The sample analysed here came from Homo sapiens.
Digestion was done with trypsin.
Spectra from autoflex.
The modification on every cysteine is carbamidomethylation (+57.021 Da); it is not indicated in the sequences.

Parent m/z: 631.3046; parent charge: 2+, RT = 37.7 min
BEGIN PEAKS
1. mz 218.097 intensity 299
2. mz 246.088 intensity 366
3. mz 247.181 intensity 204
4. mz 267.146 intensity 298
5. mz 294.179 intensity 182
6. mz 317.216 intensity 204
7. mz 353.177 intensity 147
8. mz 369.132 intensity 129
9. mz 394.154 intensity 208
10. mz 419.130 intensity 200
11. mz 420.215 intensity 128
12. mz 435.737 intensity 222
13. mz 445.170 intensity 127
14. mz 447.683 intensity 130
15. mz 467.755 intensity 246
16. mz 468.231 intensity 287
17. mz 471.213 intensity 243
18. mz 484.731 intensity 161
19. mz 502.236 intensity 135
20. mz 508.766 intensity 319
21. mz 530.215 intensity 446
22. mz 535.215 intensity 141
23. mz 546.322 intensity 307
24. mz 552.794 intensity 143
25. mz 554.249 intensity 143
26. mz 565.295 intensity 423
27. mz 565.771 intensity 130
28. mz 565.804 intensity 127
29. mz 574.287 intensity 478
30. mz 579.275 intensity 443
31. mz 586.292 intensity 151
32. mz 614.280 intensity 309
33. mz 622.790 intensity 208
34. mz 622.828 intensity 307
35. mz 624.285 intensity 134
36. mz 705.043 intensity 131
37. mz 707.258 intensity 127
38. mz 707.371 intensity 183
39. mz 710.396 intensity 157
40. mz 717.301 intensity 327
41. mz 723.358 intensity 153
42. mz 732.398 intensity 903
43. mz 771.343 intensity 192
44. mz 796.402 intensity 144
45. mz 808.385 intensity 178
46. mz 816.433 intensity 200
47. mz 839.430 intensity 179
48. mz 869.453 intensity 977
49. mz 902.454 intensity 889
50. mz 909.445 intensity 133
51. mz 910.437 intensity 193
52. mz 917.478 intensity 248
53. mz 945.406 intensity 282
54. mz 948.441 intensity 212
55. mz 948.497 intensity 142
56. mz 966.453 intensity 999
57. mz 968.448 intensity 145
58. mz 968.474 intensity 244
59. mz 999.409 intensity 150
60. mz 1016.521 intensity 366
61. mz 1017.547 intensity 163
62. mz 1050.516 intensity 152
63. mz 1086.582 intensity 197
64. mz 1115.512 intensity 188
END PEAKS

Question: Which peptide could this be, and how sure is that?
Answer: NMFHWTQAVK
Certainty: confident, 99%
Alternatives: nothing close

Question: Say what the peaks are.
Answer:
  869.453 y7
  732.398 y6
  574.287 y9(2+)
  530.215 b4
  246.088 b2
  1016.521 y8
  508.766 y8(2+)
  546.322 y5
  218.097 a2
  945.406 b7
  471.213 int FHW
  622.790 precursor-17(2+)
  317.216 y3
  1115.512 b9
  999.409 b8-17
  565.771 y9-17(2+)

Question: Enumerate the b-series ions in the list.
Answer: b2, b4, b7 and b9.